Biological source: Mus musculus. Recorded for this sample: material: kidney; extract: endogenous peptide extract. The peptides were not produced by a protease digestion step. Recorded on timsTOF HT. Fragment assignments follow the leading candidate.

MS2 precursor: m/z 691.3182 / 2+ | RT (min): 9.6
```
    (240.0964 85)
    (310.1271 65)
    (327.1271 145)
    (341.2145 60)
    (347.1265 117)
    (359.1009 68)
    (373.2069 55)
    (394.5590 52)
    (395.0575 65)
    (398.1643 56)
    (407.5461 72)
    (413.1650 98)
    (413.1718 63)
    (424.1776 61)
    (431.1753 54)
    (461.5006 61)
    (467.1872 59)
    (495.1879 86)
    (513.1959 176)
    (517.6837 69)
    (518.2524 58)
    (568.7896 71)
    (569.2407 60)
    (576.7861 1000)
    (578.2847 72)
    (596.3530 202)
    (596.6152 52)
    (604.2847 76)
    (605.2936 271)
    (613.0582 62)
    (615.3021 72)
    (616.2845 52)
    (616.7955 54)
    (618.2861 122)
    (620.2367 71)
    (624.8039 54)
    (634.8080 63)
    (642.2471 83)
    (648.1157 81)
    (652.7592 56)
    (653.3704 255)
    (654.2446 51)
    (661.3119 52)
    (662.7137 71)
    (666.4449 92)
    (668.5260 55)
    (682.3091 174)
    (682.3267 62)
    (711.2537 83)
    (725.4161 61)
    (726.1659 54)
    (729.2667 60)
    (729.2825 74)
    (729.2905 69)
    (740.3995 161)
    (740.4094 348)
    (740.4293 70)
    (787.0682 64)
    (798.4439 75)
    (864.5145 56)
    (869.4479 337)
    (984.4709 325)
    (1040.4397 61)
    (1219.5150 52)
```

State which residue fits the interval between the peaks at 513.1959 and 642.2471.
The separation is 129.0512, consistent with glutamate (E) at residue mass 129.0426.

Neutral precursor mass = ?
1380.622 Da = 2 × (m/z − 1.00728).

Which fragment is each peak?
596.3530 [y5], 653.3704 [y6], 740.4094 [y7], 869.4479 [y8], 984.4709 [y9], 576.7861 [y11^2], 605.2936 [y12^2], 327.1271 [b4], 398.1643 [b5], 513.1959 [b6], 642.2471 [b7], 729.2667 [b8], 618.2861 [b13^2], 624.8039 [y13-H2O^2], 495.1879 [b6-H2O], 711.2537 [b8-H2O], 682.3091 [parent-H2O^2], 413.1650 [internal-PADE]

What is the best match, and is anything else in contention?
DGGPADESGPRPVQ - high

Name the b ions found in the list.
b4, b5, b6, b7, b8 and b13.

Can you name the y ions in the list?
y5, y6, y7, y8, y9, y11 and y12.